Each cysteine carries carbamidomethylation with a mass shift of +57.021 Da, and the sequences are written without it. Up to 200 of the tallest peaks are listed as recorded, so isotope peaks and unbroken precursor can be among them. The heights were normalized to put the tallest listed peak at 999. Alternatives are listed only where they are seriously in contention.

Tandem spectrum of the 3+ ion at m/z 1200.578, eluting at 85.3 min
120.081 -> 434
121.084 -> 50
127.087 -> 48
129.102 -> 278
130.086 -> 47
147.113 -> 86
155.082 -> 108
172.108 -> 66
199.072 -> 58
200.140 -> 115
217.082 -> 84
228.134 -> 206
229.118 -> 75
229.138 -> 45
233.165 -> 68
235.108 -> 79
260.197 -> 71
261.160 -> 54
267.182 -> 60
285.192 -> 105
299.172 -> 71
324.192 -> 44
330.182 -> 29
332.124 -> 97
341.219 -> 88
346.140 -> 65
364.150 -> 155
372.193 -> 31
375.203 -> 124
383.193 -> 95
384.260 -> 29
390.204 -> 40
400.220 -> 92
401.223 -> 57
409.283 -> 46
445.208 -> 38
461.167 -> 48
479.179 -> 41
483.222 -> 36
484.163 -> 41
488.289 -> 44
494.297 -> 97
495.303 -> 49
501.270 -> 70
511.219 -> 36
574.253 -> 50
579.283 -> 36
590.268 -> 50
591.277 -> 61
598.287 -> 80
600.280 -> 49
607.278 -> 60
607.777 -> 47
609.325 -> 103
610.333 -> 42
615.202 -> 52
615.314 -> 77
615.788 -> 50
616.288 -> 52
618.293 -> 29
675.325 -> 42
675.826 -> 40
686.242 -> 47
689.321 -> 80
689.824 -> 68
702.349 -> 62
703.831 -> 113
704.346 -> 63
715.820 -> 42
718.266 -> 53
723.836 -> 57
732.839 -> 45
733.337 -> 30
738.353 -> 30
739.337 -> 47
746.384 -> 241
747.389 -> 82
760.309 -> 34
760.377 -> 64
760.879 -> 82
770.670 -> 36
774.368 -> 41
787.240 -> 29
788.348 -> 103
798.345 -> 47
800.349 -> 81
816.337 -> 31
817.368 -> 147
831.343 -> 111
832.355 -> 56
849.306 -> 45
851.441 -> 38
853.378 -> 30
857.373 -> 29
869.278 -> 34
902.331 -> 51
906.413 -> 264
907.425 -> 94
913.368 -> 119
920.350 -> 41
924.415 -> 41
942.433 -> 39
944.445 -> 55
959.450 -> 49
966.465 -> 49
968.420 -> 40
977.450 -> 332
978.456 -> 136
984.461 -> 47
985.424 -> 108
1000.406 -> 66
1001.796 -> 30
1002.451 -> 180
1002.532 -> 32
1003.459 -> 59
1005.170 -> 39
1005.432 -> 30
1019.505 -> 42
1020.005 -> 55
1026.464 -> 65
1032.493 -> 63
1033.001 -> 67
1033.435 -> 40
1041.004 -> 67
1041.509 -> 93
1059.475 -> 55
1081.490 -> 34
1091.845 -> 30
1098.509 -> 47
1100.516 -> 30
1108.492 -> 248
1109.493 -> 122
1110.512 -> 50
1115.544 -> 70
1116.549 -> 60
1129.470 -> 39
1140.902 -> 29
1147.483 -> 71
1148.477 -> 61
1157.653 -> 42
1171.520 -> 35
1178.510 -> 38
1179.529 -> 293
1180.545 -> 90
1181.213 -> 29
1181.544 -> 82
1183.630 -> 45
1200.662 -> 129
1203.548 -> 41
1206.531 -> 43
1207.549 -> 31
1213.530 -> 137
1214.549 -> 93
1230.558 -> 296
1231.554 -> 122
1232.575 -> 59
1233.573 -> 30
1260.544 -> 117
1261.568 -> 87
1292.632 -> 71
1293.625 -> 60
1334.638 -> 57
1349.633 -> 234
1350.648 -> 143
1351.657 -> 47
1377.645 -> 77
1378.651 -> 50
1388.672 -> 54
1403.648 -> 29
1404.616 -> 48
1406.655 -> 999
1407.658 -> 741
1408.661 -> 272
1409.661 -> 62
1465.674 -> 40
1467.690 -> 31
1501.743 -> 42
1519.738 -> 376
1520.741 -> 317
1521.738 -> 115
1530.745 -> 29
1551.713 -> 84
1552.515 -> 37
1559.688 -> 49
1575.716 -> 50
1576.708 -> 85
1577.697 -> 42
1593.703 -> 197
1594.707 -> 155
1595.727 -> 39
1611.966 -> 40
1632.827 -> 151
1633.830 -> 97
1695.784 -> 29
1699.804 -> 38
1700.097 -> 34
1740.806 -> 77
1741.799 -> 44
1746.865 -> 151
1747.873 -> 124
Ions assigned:
- 147.113: y1
- 260.197: y2
- 494.297: y4
- 609.325: y5
- 746.384: y6
- 906.413: y7
- 977.450: y8
- 1108.492: y9
- 1179.529: y10
- 590.268: y10++
- 1349.633: y12
- 675.325: y12++
- 1406.655: y13
- 703.831: y13++
- 1519.738: y14
- 760.377: y14++
- 1632.827: y15
- 1746.865: y16
- 172.108: b1
- 285.192: b2
- 400.220: b3
- 501.270: b4
- 615.314: b5
- 702.349: b6
- 817.368: b7
- 1002.451: b9
- 1115.544: b10
- 1230.558: b11
- 615.788: b11++
- 1377.645: b12
- 689.321: b12++
- 732.839: b13++
- 1593.703: b14
- 984.461: b17++
- 1041.004: b18++
- 129.102: y1-H2O
- 130.086: y1-NH3
- 959.450: y8-H2O
- 1501.743: y14-H2O
- 267.182: b2-H2O
- 383.193: b3-NH3
- 598.287: b5-NH3
- 800.349: b7-NH3
- 857.373: b8-NH3
- 985.424: b9-NH3
- 1098.509: b10-NH3
- 1213.530: b11-NH3
- 607.278: b11-NH3++
- 723.836: b13-H2O++
- 788.348: b14-H2O++
- 1032.493: b18-NH3++
- 199.072: internal DT-H2O
- 200.140: internal LN-CO
- 217.082: internal DT
- 228.134: internal LN
- 229.118: internal LD
- 233.165: internal FL-CO
- 235.108: internal FS
- 261.160: internal FL
- 299.172: internal GQL
- 341.219: internal LNL
- 346.140: internal FSE-H2O
- 364.150: internal FSE
- 372.193: internal EFL-H2O
- 375.203: internal FLN
- 390.204: internal EFL
- 479.179: internal DFSE
- 484.163: internal ACHD
- 488.289: internal FLNL
- 511.219: internal FSEF
- 120.081: F immonium
- 121.084: F immonium iso1
- 229.138: internal LN iso1
- 495.303: y4 iso1
- 607.777: b11-NH3++ iso1
- 610.333: y5 iso1
- 616.288: b11++ iso1
- 675.826: y12++ iso1
- 689.824: b12++ iso1
- 733.337: b13++ iso1
- 747.389: y6 iso1
- 760.879: y14++ iso1
- 978.456: y8 iso1
- 1003.459: b9 iso1
- 1033.001: b18-NH3++ iso1
- 1041.509: b18++ iso1
- 1109.493: y9 iso1
- 1116.549: b10 iso1
- 1231.554: b11 iso1
- 1378.651: b12 iso1
- 1407.658: y13 iso1
- 1408.661: y13 iso2
- 1409.661: y13 iso3
- 1520.741: y14 iso1
- 1521.738: y14 iso2
- 1594.707: b14 iso1
- 1633.830: y15 iso1
- 1747.873: y16 iso1
Interpretation: [Carbamyl]-KLDTNSDGQLDFSEFLNLIGGLAMACHDSFLK
Confidence: confident, 99%
Not ruled out: none close
Mods: carbamylation on the N-terminus; Formula: C157H243N41O52S2; Calculated monoisotopic mass: 3598.7072 Da; Neutral mass: 3598.712 Da

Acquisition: Species sampled: Homo sapiens. Recorded for this sample: clinical group: histologically normal; time: adult; material: monocytes; extract: basic reversed-phase peptide fractionation; method: basic reversed-phase fractionation, LTQ Orbitrap Elite; fraction: 09. Digested with trypsin. Frag. method: HCD.